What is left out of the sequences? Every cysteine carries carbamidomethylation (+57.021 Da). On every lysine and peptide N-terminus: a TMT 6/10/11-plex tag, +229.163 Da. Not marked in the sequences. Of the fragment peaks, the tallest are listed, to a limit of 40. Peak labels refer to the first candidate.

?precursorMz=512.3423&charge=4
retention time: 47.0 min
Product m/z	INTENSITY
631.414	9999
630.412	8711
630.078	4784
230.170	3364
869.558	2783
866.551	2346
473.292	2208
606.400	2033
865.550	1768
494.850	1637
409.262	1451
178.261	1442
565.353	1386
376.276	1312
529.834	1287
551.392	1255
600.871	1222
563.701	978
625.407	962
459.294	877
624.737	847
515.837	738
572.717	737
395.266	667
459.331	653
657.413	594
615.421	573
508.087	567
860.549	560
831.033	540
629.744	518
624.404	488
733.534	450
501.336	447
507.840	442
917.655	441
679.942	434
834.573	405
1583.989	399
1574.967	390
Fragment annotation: y_1 at 376.276 | y_2 at 733.534 | y_4 at 917.655 | y_4^2 at 459.331 | y_5^2 at 494.850 | y_6^2 at 551.392 | y_7^2 at 615.421 | y_8^2 at 679.942 | y_9^3 at 572.717 | b_3^2 at 409.262 | b_4^2 at 473.292 | b_5^2 at 529.834 | b_6^2 at 565.353 | b_7^2 at 600.871 | b_8^2 at 657.413 | precursor-H2O^4 at 507.840 | precursor-NH3^4 at 508.087 | intact tag at 230.170
Top hit: TKEQLAALKK (firm)
PTMs: only the fixed ones | Chemical formula: C82[13C]16H172N18[15N]4O23 | Theoretical neutral mass: 2045.3384 Da | Mass error: +0.8 ppm | Cleavages seen: 9 of 9

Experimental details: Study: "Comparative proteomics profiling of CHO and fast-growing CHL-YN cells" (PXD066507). This one is from Cricetulus griseus. Sample details: tmt channels: CHO-K1-IgG cells, CHL-YN-IgG cells, lung tissue (triplicates); fraction: 23. Proteins were proteolysed with trypsin. Precursors were fragmented using HCD; instrument: Orbitrap Fusion Lumos.